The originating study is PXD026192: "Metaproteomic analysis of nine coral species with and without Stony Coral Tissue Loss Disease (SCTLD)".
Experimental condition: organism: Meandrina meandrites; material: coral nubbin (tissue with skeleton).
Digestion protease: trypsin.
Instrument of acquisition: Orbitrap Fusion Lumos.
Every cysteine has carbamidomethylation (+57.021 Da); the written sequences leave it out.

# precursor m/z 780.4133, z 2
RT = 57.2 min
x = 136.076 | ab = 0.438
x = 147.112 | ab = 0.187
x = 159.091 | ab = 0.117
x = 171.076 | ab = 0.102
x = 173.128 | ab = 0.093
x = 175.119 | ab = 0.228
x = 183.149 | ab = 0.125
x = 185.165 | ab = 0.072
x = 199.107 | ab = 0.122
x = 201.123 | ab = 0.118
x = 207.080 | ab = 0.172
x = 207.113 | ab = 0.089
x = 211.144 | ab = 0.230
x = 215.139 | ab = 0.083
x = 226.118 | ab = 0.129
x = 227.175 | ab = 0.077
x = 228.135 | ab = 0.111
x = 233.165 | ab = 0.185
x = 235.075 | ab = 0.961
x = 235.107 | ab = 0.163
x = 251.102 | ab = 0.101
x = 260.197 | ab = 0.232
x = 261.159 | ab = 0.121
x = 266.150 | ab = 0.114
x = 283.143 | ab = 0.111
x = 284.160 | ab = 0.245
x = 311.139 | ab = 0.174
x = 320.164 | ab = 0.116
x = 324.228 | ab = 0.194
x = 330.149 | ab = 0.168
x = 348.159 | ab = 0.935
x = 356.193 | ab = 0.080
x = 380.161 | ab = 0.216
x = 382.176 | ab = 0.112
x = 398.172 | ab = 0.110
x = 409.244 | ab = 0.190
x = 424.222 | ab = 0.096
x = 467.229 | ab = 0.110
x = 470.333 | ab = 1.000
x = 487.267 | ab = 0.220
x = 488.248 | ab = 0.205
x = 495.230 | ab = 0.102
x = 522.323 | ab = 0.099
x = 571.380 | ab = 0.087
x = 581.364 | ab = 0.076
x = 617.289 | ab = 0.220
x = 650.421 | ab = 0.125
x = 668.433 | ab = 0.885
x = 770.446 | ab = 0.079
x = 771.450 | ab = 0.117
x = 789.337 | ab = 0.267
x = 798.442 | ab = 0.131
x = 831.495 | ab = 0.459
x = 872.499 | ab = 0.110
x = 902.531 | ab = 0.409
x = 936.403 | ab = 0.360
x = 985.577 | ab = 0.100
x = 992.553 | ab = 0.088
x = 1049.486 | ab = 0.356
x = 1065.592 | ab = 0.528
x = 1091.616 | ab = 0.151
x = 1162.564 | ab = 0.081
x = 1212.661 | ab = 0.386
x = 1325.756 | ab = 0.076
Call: M[+15.9949]SLFYAYPTPLLK
P(correct): 99%
Modified residues: oxidation on M1
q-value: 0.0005
Neutral mass: 1558.812 Da
Residues the ladder does not order: M1-S2, P10-L11
Fragment annotation: 136.076: immonium Y; 147.112: y1; 171.076: b2-CH4SO; 173.128: SL-CO internal; 183.149: PL-CO internal; 199.107: PT internal; 201.123: SL internal; 207.080: a2; 207.113: YA-CO internal; 211.144: PL internal; 227.175: LL internal; 233.165: LF-CO internal; 235.075: b2; 235.107: YA internal; 260.197: y2; 261.159: LF internal; 283.143: FY-CO internal; 284.160: b3-CH4SO; 311.139: FY internal; 320.164: a3; 324.228: PLL internal; 330.149: b3-H2O; 348.159: b3; 382.176: FYA internal; 398.172: YAY internal; 409.244: PTPL internal; 424.222: LFY internal; 467.229: a4; 470.333: y4; 495.230: b4; 571.380: y5; 650.421: y6-H2O; 668.433: y6; 831.495: y7; 902.531: y8; 1065.592: y9; 1212.661: y10; 1325.756: y11